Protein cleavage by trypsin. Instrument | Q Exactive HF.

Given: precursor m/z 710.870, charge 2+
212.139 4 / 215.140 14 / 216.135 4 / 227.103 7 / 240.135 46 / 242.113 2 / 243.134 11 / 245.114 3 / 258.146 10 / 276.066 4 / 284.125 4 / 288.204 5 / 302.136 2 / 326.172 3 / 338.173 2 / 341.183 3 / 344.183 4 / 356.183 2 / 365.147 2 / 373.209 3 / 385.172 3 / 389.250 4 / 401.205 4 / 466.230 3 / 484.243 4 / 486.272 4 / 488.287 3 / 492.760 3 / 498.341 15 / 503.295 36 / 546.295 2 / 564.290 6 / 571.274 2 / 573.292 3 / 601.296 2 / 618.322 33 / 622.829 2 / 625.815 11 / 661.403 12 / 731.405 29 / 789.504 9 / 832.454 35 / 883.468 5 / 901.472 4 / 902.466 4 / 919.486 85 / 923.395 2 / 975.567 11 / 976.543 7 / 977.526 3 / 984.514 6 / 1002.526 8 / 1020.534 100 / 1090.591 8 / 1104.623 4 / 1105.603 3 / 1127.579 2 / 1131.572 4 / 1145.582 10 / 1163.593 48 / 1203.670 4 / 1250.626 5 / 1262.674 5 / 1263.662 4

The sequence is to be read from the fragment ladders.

A precursor at m/z 710.870 with charge 2+ means a neutral mass of 1419.725 Da.

y series, read from the C-terminus, beginning at water plus a proton (19.018):
y2 288.204: +269.186 = tentatively L/I + R, order unknown
y3 389.250: +101.046 = T
y4 503.295: +114.045 = N
y5 618.322: +115.027 = D
y6 731.405: +113.083 = L/I
y7 832.454: +101.049 = T
y8 919.486: +87.032 = S
y9 1020.534: +101.048 = T
y10 1163.593: +143.059 = E(+14.02)
From the last y ion to the intact peptide (MH+): 257.14 = tentatively E + K, or R + T, order unknown

b series | from N-terminus | start H+ (1.007):
b ion 258.146: +257.139 = tentatively E + K, or R + T, order unknown
b ion 401.205: +143.059 = E(+14.02)

Sequence with mass gaps: (257.139 Da)E[Methyl]TSTLDNT(269.186 Da). Any L could be I.

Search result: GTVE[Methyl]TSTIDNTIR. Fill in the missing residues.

257.139 Da is GTV, whose residues add up to 257.138.
269.186 Da is IR, whose residues add up to 269.185.
The peptide's calculated mass is 1419.721 Da.

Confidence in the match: high, 90%
Annotated peaks: int(TI) (215.14); int(E[Methyl]T-H2O) (227.10); b3-H2O (240.14); int(VE[Methyl]) (243.13); int(E[Methyl]T) (245.11); b3 (258.15); y2 (288.20); int(TVE[Methyl]-H2O) (326.17); int(TVE[Methyl]) (344.18); a4 (373.21); y3 (389.25); b4 (401.21); b5-H2O (484.24); y4-NH3 (486.27); y4 (503.30); b6-H2O (571.27); y10-H2O 2+ (573.29); y5-NH3 (601.30); y5 (618.32); y11-H2O 2+ (622.83); y6 (731.41); y7 (832.45); y8-H2O (901.47); y8-NH3 (902.47); y8 (919.49); y9-H2O (1002.53); y9 (1020.53); y10-H2O (1145.58); y10 (1163.59)